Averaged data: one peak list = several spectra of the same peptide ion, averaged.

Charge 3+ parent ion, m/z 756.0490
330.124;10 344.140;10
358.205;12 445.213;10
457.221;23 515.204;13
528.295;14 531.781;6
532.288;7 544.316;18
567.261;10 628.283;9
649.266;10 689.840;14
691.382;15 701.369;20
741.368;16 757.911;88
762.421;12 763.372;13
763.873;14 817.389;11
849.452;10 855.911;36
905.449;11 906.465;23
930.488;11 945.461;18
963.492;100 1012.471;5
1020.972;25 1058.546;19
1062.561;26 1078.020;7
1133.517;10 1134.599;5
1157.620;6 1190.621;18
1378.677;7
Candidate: ILDDVGGAFGMGAVGGSAFHFIK
Confidence: 99%
Competing matches: none
Mods: none; Formula: C104H156N26O29S; Calculated mass: 2265.1252 Da
Peak annotations: int(DDV) 330.124, int(LDD) 344.140, b4 457.221, y10^2 531.781, y10^2 iso1 532.288, y4 544.316, y14^2 689.840, y5 691.382, b8 741.368, y6 762.421, y15^2 763.372, y15^2 iso1 763.873, y7 849.452, y18^2 855.911, y19^2 905.449, y8 906.465, b10 945.461, y9 963.492, y10 1062.561, b12 1133.517, y12 1190.621, y14 1378.677

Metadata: The material is from Zea mays. The data were collected using CID fragmentation.